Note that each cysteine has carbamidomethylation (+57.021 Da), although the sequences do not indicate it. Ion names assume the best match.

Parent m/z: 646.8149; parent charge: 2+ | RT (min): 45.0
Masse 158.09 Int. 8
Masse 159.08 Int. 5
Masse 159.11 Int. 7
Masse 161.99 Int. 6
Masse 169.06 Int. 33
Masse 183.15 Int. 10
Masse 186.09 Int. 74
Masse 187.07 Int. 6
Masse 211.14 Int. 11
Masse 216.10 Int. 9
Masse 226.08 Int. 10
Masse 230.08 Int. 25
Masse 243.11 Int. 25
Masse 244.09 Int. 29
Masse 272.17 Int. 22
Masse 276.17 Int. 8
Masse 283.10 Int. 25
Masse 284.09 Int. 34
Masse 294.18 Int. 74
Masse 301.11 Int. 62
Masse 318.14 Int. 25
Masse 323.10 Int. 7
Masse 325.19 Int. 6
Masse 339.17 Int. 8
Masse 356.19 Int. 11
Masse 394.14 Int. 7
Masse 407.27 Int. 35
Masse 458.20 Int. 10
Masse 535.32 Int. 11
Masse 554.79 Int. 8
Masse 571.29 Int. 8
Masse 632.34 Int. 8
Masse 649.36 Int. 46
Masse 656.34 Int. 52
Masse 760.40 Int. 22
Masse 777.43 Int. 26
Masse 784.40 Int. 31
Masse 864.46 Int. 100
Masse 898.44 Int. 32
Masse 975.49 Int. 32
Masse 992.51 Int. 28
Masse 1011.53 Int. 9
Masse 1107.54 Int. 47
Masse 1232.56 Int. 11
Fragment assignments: {"a2": 158.09, "b2-NH3": 169.06, "b2": 186.09, "internal QS": 216.10, "internal ND": 230.08, "internal QN": 243.11, "internal DQ": 244.09, "y2-H2O": 276.17, "b3-H2O": 283.10, "b3-NH3": 284.09, "y2": 294.18, "b3": 301.11, "y5^2": 325.19, "internal NQL": 356.19, "y3": 407.27, "internal QSQN": 458.20, "y4": 535.32, "y5-NH3": 632.34, "y5": 649.36, "y6-NH3": 760.40, "y6": 777.43, "y7": 864.46, "y8-NH3": 975.49, "y8": 992.51, "y9": 1107.54}
Peptide candidates:
- ANDQSQNQLFK - confident, 99%
PTMs: none | Calculated monoisotopic mass: 1291.6157 Da | Mass error: -0.3 ppm | Bond coverage: 8 of 10

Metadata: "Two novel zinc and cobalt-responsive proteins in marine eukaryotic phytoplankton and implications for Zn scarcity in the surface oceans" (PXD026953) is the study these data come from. The sample: organism: Thalassiosira pseudonana; strain: CCMP1335; material: whole cells; treatment: cobalt added (no zinc); time: log phase; medium: EDTA-buffered trace metal seawater medium. Proteolysis was carried out with trypsin. Run on Q Exactive.